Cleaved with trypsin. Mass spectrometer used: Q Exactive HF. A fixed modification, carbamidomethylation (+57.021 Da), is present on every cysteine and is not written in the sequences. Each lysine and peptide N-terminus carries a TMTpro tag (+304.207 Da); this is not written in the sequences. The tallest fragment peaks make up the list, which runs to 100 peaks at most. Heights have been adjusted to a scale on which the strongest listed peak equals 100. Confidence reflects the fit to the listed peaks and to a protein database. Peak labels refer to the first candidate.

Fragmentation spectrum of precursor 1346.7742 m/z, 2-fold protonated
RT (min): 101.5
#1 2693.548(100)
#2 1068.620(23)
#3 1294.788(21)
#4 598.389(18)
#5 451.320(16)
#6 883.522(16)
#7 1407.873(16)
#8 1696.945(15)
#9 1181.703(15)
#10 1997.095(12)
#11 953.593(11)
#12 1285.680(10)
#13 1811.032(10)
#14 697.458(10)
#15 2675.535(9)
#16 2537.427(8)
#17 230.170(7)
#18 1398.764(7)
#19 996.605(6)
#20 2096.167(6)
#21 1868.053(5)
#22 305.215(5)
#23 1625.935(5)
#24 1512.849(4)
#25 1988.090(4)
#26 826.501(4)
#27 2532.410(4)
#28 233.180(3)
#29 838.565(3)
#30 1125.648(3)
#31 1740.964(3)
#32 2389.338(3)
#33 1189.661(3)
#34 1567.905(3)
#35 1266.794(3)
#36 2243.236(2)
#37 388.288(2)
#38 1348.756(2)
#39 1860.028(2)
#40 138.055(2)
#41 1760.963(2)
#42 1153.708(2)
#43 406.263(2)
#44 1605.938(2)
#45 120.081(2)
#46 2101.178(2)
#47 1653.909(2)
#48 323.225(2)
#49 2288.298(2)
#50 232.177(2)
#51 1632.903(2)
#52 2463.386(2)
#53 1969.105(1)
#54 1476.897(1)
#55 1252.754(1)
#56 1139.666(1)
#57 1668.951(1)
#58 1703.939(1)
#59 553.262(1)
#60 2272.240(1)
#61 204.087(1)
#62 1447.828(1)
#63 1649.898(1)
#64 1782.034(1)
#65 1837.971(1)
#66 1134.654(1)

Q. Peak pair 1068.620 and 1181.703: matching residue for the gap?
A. The match is leucine or isoleucine (L/I): gap 113.083, residue mass 113.084.

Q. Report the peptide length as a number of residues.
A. Number of residues: 15.

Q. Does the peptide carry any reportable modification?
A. The answer is no.

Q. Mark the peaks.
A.
mz,ion
451.320,y1 +K
598.389,y2 +F
697.458,y3 +V
826.501,y4 +E
883.522,y5 +G
996.605,y6 +I
1125.648,y7 +E
1285.680,y8 +C
1398.764,y9 +I
406.263,b1 +T
838.565,b2 +K
953.593,b3 +D
1068.620,b4 +D
1181.703,b5 +I
1294.788,b6 +I
1407.873,b7 +I
1567.905,b8 +C
1696.945,b9 +E
1837.971,y13-NH3
1153.708,a5
1266.794,a6
1668.951,a9
120.081,F immonium
305.215,tag ion

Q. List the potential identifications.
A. TKDDIIICEIGEVFK, very high